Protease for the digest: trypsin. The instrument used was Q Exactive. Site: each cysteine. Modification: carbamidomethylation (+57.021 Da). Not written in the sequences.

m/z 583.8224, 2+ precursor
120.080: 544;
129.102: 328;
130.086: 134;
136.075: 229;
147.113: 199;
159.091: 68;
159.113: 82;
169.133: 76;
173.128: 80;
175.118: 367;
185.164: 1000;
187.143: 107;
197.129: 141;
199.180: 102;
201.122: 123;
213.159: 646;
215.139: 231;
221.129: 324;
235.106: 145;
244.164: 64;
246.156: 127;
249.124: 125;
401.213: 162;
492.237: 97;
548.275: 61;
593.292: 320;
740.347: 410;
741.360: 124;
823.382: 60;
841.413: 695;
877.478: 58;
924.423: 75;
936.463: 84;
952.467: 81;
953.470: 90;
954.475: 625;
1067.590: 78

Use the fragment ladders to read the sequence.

Precursor at m/z 583.8224 and 2+, hence neutral mass 1165.630 Da.

y series, C-terminal residue first, counted from water plus a proton (19.018):
y1 175.118: +156.100 = R
y? 492.237: +317.119 = a gap that may be M + W (this step gives no order)
y? 593.292: +101.055 = T
y? 740.347: +147.055 = F
y? 841.413: +101.066 = T
y? 1067.590: +226.177 = a mass that would fit L/I + L/I
What remains between the final y ion and the whole peptide (MH+)? 99.05 = V

Result: V(226.177 Da)TFT(317.119 Da)R, incomplete where a mass is shown.

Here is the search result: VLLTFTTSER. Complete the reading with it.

226.177 Da is LL, whose residues add up to 226.168.
317.119 Da is TSE, whose residues add up to 317.122.
Peptide mass: 1165.634 Da (calculated).

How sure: 0.99
Identified fragments:
120.080	Imm-F
175.118	y1+
185.164	a2+
187.143	int. LT-CO
197.129	int. LT-H2O
213.159	b2+
215.139	int. LT
221.129	int. TF-CO
249.124	int. TF
492.237	y4+
593.292	y5+
740.347	y6+
823.382	y7-H2O+
841.413	y7+
936.463	y8-H2O+
954.475	y8+
1067.590	y9+